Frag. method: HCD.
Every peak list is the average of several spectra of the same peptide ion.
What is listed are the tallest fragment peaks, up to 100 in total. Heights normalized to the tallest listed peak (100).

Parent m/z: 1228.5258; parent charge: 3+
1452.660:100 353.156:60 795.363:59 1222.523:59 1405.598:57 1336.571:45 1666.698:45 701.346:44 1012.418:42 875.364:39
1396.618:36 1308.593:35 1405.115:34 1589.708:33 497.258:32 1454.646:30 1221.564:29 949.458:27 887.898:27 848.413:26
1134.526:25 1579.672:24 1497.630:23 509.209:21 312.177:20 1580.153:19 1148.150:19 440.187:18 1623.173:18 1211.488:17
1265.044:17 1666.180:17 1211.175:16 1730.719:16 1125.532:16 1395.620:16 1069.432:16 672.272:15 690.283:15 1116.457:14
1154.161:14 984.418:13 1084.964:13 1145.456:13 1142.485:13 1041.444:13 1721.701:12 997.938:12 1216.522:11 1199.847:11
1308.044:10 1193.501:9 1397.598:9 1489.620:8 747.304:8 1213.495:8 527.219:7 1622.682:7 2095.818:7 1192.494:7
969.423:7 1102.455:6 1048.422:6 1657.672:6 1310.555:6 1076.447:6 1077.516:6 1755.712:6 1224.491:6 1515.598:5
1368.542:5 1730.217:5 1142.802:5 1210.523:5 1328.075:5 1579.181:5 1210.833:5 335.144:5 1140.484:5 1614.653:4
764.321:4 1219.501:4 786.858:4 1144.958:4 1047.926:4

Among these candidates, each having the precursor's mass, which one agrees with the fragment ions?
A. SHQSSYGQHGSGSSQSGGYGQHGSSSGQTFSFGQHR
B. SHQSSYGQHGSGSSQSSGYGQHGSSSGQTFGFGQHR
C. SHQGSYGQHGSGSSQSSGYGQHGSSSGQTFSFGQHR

(B)
Ion types: b and y; matched: 24 for A, 40 for B and 7 for C.

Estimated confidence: 0.99
Peak annotations: y14+ = 1452.660, b3+ = 353.156, y15++ = 795.363, parent-H2O+++ = 1222.523, y28++ iso1 = 1405.598, y27++ = 1336.571, y33++ iso1 = 1666.698, y6+ = 701.346, b9+ = 1012.418, b8+ = 875.364, y28-NH3++ = 1396.618, y12+ = 1308.593, y28++ = 1405.115, y15+ = 1589.708, y4+ = 497.258, y11+ = 1221.564, y8+ = 949.458, y17++ = 887.898, y7+ = 848.413, y10+ = 1134.526, y30++ = 1497.630, b5-H2O+ = 509.209, y2+ = 312.177, b4+ = 440.187, b33++ iso1 = 1623.173, y33++ = 1666.180, y34++ iso1 = 1730.719, y13+ = 1395.620, b10+ = 1069.432, b6-H2O+ = 672.272, b6+ = 690.283, b22++ = 1116.457, a9+ = 984.418, y21++ = 1084.964, y20++ = 1041.444, y34-NH3++ = 1721.701, y19++ = 997.938, y26++ = 1308.044, b7+ = 747.304, b12+ = 1213.495, b5+ = 527.219, b33++ = 1622.682, y23++ = 1192.494, y18++ = 969.423, b21++ iso1 = 1048.422, y33-NH3++ = 1657.672, y21-NH3++ = 1076.447, y9+ = 1077.516, b15+ = 1515.598, y34++ = 1730.217, y27-NH3++ = 1328.075, y31++ = 1579.181, b3-H2O+ = 335.144, y22-NH3++ = 1140.484, y15-NH3++ = 786.858, b23++ = 1144.958, b21++ = 1047.926